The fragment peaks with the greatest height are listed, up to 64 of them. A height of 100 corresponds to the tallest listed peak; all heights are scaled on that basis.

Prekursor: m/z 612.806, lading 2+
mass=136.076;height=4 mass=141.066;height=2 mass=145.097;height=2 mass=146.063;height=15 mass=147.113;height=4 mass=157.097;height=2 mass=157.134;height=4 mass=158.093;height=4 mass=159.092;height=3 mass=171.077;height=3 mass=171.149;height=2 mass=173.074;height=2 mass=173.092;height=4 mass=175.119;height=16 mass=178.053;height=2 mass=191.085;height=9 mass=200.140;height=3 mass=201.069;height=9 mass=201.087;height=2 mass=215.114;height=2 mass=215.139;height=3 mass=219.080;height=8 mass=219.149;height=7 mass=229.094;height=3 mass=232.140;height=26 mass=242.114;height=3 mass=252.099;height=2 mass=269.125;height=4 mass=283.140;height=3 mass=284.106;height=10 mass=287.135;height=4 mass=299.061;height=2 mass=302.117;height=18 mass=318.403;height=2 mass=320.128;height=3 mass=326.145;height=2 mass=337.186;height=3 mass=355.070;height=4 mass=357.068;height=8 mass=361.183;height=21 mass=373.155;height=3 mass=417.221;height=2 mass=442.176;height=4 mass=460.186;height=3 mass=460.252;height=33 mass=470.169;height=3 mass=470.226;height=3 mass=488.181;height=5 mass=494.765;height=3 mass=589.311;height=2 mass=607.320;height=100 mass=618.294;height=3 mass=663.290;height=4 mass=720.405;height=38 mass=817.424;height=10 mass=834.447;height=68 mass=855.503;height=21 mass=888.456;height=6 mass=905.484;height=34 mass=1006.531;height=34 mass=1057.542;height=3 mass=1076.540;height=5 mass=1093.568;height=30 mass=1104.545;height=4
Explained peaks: 175.119 -> y1 +R, 232.140 -> y2 +G, 361.183 -> y3 +E, 460.252 -> y4 +V, 607.320 -> y5 +F, 720.405 -> y6 +L, 834.447 -> y7 +N, 905.484 -> y8 +A, 1006.531 -> y9 +T, 1093.568 -> y10 +S, 219.080 -> b2 +MS, 320.128 -> b3 +T, 618.294 -> b6 +ANL, 158.093 -> y1-NH3, 215.114 -> y2-NH3, 589.311 -> y5-H2O, 817.424 -> y7-NH3, 888.456 -> y8-NH3, 494.765 -> y9-H2O++, 1076.540 -> y10-NH3, 201.069 -> b2-H2O, 302.117 -> b3-H2O, 373.155 -> b4-H2O, 488.181 -> b5-NH3, 191.085 -> a2, 145.097 -> int. TA-CO, 173.092 -> int. TA, 269.125 -> int. TAN-H2O, 287.135 -> int. TAN
Peptide call: MSTANLFVEGR
Confidence in the match: high
Mods: none; Intensity explained: 77%; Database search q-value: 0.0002; Organism: Mus musculus

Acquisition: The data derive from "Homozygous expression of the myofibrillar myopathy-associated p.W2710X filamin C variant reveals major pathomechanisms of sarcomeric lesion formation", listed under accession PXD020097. Species of origin: Mus musculus. Sample conditions: material: soleus muscle fiber sarcoplasm, laser-microdissected; extract: tryptic digest. Proteolysis: trypsin. What were the spectra measured on? Q Exactive.